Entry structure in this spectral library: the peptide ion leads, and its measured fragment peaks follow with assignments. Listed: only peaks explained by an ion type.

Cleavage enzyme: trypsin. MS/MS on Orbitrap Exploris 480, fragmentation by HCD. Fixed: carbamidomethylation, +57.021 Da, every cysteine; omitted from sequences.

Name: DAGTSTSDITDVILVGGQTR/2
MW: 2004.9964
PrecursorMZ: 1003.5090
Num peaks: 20
159.076 100 a2
175.118 229 y1
187.070 158 b2
244.093 127 b3
327.129 83 b4-H2O
345.141 133 b4
414.161 118 b5-H2O
518.264 999 y5
617.335 397 y6
730.418 536 y7
735.279 96 b8
843.503 384 y8
942.576 216 y9
1057.591 281 y10
1158.642 853 y11
1271.729 253 y12
1386.739 276 y13
1473.777 359 y14
1574.848 204 y15
1661.889 151 y16
How sure: 99%

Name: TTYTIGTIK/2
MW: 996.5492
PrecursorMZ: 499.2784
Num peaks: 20
129.102 669 y1-H2O
130.086 639 y1-NH3
136.075 999 imm. Y
143.117 87 internal IG-CO
147.112 340 y1
159.076 127 internal GT
171.113 75 internal IG
175.107 321 a2
185.091 100 b2-H2O
187.143 111 internal TI-CO
201.123 112 y4-NH3²⁺
203.102 211 b2
215.139 109 internal TI
237.122 138 internal TY-CO
260.196 113 y2
265.118 95 internal TY
418.267 165 y4
531.350 143 y5
632.396 248 y6
795.458 370 y7
How sure: 90%

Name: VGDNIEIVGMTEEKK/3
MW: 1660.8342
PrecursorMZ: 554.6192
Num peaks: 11
129.101 999 a2
130.085 261 y1-NH3
147.112 463 y1
157.095 199 b2
275.205 196 y2
287.097 298 internal GDN
634.336 252 y5
822.395 838 y7
921.464 530 y8
1034.556 245 y9
1163.588 326 y10
How sure: 99%

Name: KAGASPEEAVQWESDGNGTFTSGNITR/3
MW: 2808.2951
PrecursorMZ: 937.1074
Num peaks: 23
120.080 201 b3-H2O²⁺
159.090 974 imm. W
175.117 408 y1
228.132 187 internal VQ
276.164 275 y2
415.225 182 b5
560.310 380 y5
647.341 518 y6
748.390 624 y7
770.359 253 b8
841.398 557 b9
895.458 726 y8
940.464 726 b10
996.493 279 y9
1053.523 601 y10
1068.523 999 b11
1224.592 431 y12
1254.591 263 b12
1339.600 210 y13
1409.616 214 y14-NH3
1426.646 445 y14
1555.681 202 y15
1556.673 222 y15+i
How sure: 99%

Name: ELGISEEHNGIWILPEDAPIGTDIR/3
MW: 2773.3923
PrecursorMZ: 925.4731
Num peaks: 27
143.118 98 internal LG-CO
159.091 525 imm. W
171.112 83 internal LG
175.118 137 y1
215.138 144 a2
243.133 89 b2
288.202 323 y2
300.158 73 b3
342.129 117 internal PED
413.162 100 internal PEDA
592.296 160 y11²⁺
683.319 72 b12²⁺
683.821 98 b12²⁺+i
771.434 298 y7
842.473 236 y8
957.493 145 y9
1048.469 75 b10-H2O
1066.479 116 b10
1086.537 85 y10
1161.555 109 b11-H2O
1162.534 81 b11-NH3
1179.559 390 b11
1183.588 999 y11
1296.671 122 y12
1365.631 203 b12
1478.730 98 b13
1591.806 89 b14
How sure: 99%

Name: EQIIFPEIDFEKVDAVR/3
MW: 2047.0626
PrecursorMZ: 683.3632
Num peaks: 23
120.080 893 imm. F
175.117 188 y1
199.105 161 internal PE-CO
199.179 244 internal II-CO
227.101 390 internal PE
227.173 203 internal II
240.096 415 b2-H2O
258.107 571 b2
345.221 196 y3
353.178 380 b3-H2O
371.185 166 b3
455.210 152 internal PEID
559.313 139 y5
596.314 192 y10²⁺
687.411 131 y6
709.364 999 y12²⁺
782.896 340 y13²⁺
816.449 157 y7
963.518 228 y8
1078.539 397 y9
1191.626 230 y10
1320.662 133 y11
1417.717 263 y12
How sure: 99%